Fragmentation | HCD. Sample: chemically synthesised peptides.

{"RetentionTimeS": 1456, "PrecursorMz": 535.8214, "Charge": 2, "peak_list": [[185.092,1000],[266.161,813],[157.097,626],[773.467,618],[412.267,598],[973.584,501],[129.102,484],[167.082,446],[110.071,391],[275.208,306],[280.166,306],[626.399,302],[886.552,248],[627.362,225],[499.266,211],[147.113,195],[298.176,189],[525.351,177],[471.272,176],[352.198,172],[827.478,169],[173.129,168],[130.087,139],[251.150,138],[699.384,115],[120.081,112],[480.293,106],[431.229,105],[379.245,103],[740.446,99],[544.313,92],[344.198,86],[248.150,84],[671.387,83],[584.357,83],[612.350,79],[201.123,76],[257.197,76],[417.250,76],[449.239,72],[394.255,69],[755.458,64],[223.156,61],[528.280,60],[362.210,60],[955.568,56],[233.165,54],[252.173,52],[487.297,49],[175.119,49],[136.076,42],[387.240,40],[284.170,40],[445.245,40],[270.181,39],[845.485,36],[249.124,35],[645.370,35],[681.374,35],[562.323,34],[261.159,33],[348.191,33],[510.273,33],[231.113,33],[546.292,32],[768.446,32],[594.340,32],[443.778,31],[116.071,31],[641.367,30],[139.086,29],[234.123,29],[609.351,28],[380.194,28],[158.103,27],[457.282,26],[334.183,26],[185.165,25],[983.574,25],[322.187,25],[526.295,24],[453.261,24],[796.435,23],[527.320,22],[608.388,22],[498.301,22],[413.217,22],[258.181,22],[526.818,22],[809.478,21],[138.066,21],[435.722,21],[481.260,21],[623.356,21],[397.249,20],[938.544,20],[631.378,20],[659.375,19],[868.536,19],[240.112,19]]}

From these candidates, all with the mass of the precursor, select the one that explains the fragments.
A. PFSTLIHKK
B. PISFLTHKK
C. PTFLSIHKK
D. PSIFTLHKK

D.

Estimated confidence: near certain
Assignments: 110.071 imm(H), 120.081 imm(F), 129.102 y1-18, 130.087 y1-17, 147.113 y1, 157.097 a2, 158.103 a2 iso1, 167.082 b2-18, 173.129 internal SI-28, 185.092 b2, 201.123 internal SI, 223.156 internal LH-28, 231.113 internal FT-18, 233.165 internal IF-28, 249.124 internal FT, 251.150 internal LH, 257.197 y2-18, 258.181 y2-17, 261.159 internal IF, 266.161 internal HK, 270.181 a3, 275.208 y2, 280.166 b3-18, 298.176 b3, 344.198 internal IFT-18, 348.191 internal SIF, 352.198 internal TLH, 362.210 internal IFT, 379.245 internal LHK, 387.240 y6^2+, 394.255 y3-18, 412.267 y3, 417.250 a4, 443.778 y7^2+, 445.245 b4, 449.239 internal SIFT, 480.293 internal TLHK, 487.297 y8^2+, 499.266 internal FTLH, 525.351 y4, 526.818 precursor-18^2+, 527.320 precursor-18^2+ iso1, 528.280 b5-18, 546.292 b5, 608.388 y5-18, 626.399 y5, 631.378 a6, 641.367 b6-18, 659.375 b6, 755.458 y6-18, 768.446 a7, 773.467 y6, 796.435 b7, 868.536 y7-18, 886.552 y7, 955.568 y8-18, 973.584 y8